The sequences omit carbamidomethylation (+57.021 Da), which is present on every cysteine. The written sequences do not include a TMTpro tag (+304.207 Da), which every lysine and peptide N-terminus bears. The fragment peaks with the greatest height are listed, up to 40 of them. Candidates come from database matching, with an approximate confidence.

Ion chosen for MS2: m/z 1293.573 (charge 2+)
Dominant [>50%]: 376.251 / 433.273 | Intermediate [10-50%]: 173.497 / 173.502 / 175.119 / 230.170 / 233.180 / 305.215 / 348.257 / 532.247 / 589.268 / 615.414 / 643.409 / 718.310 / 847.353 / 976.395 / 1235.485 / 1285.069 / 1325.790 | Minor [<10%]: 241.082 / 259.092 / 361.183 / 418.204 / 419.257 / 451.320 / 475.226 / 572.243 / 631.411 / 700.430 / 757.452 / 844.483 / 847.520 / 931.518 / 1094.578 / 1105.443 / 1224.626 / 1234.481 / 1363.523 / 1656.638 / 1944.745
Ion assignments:
175.12,y1
361.18,y3
418.20,y4
475.23,y5
532.25,y6
589.27,y7
718.31,y8
847.35,y9
976.40,y10
1105.44,y11
1234.48,y12
1363.52,y13
376.25,b1
433.27,b2
643.41,b4
700.43,b5
757.45,b6
844.48,b7
931.52,b8
1094.58,b9
572.24,y7-NH3
348.26,a1
615.41,a4
1285.07,parent-NH3^2
241.08,EE-H2O internal
259.09,EE internal
305.22,cleaved tag
Candidate sequences:
1. AGPLGGSSYEEEEEEEGGGGGER 99%
Modifications: only the fixed ones; Molecular formula: C99[13C]7H161N27[15N]2O46; Calculated monoisotopic mass: 2585.1326 Da; Bonds covered: 20 of 22; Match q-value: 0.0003

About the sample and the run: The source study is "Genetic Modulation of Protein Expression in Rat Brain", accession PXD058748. Origin (species): Rattus norvegicus. Conditions of this sample: material: whole brain. Proteolysis: trypsin. Precursors were fragmented using HCD; instrument: Orbitrap Fusion.